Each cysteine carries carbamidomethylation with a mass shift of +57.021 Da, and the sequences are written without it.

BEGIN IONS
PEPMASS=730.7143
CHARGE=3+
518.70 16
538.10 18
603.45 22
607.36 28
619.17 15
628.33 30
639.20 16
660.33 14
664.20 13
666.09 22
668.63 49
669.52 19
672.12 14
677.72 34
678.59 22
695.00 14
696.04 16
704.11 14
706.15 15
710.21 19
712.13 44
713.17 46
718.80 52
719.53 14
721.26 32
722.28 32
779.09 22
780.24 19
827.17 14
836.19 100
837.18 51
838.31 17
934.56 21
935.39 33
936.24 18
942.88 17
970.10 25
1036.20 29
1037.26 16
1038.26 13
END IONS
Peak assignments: 538.10 is y4; 666.09 is y5 +Q; 779.09 is y6 +L; 836.19 is y7 +G; 935.39 is y8 +V; 1036.20 is y9 +T; 518.70 is y9 2+; 639.20 is y11 2+ +QL; 628.33 is b11 2+; 677.72 is b12 2+ +V; 706.15 is b13 2+ +G; 668.63 is b12-H2O 2+; 837.18 is y7 iso1; 936.24 is y8 iso1; 1037.26 is y9 iso1
Candidates, best first: {"EKGQELLDQLTVGLQDFEK": "probable"}
Molecular formula: C96H156N24O34
Calculated monoisotopic mass: 2189.1216 Da
Precursor error: -0.2 ppm
Explained intensity: 46%
Protein match: peptidylprolyl isomerase (KP509_32G007000, A0A8T2QSX5)
Location: 210-228
Precursor neutral mass: 2189.121 Da

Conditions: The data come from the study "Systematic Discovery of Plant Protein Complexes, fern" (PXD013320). organism=Ceratopteris richardii. The sample: run type: fraction series; material: frond extract; extract: native extract, size exclusion chromatography. For digestion, trypsin was used. The mass spectrometer used for acquisition was Orbitrap Fusion. Expect fragment mass errors of up to 0.5 m/z.